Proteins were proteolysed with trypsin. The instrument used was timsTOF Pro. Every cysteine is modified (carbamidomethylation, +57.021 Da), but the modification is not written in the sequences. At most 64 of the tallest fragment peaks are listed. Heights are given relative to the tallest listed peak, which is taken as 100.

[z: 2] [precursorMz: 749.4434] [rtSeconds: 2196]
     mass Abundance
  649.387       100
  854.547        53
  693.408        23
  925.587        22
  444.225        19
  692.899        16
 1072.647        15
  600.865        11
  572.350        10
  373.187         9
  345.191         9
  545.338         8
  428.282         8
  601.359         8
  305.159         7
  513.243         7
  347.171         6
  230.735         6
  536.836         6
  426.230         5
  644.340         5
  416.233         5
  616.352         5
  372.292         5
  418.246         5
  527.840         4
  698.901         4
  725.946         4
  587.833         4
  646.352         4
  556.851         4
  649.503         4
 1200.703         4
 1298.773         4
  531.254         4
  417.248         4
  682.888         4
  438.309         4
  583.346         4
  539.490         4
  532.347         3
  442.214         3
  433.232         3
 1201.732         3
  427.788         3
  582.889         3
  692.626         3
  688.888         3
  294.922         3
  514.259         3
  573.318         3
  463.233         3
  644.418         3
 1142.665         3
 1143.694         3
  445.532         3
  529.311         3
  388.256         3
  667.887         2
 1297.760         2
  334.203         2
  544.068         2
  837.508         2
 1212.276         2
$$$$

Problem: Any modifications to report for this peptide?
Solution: No modification to report.

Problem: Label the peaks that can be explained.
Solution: 649.387 is y12²⁺, 854.547 is y7, 925.587 is y8, 444.225 is internal PGAFA, 692.899 is y13²⁺, 1072.647 is y9, 600.865 is y11²⁺, 572.350 is y10²⁺, 373.187 is internal PGAF, 545.338 is y4, 347.171 is internal GAFA, 536.836 is y9²⁺, 426.230 is b5, 644.340 is b7, 1200.703 is y11, 417.248 is y3, 438.309 is internal PLVK, 644.418 is y5, 1143.694 is y10, 1297.760 is y12, 837.508 is y7-NH3

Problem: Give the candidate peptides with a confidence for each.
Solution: ISPGAFAPLVKLER
Assignment confidence: very strong

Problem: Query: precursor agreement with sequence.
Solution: A theoretical m/z of 749.4430 puts the error at +0.5 ppm.